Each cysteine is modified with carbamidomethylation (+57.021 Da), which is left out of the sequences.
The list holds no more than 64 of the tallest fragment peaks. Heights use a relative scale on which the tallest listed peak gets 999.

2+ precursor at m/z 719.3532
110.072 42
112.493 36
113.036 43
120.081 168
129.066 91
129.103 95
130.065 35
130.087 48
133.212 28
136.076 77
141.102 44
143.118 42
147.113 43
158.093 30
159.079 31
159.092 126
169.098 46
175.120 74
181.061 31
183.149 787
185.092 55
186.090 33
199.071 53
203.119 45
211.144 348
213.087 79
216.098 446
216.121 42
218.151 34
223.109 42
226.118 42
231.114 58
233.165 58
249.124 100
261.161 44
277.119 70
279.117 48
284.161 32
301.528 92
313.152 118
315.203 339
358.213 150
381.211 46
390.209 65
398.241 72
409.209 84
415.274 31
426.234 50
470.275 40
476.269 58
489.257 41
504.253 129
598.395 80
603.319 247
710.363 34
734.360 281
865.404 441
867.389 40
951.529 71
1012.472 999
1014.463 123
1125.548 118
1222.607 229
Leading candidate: TNPIFMMVNSGAR (prob. 0.99)
PTMs: none
Formula: C61H100N18O18S2
Theoretical neutral mass: 1436.6904 Da
Explained intensity: 68%
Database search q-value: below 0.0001
Source protein: DNA-directed RNA polymerase subunit beta' (rpoC, A0ABY6I9X6)
Species: Streptomyces peucetius
Neutral mass: 1436.692 Da
Peaks accounted for: 1012.472 y9, 183.149 int(PI-CO), 216.098 b2, 865.404 y8, 211.144 int(PI), 734.360 y7, 603.319 y6, 1222.607 y11, 120.081 imm. F, 358.213 int(PIF), 504.253 y5, 1125.548 y10, 313.152 b3, 129.066 int(GA), 409.209 b4-NH3, 175.120 y1, 398.241 a4, 390.209 y4, 233.165 int(IF-CO), 199.071 b2-NH3, 426.234 b4, 279.117 int(FM), 261.161 int(IF), 158.093 y1-NH3

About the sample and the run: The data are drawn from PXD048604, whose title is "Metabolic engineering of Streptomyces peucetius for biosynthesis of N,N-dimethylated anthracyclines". The sample was sourced from Streptomyces peucetius subsp. caesius. Digestion: trypsin. Note that the data were acquired on Q Exactive HF with HCD fragmentation.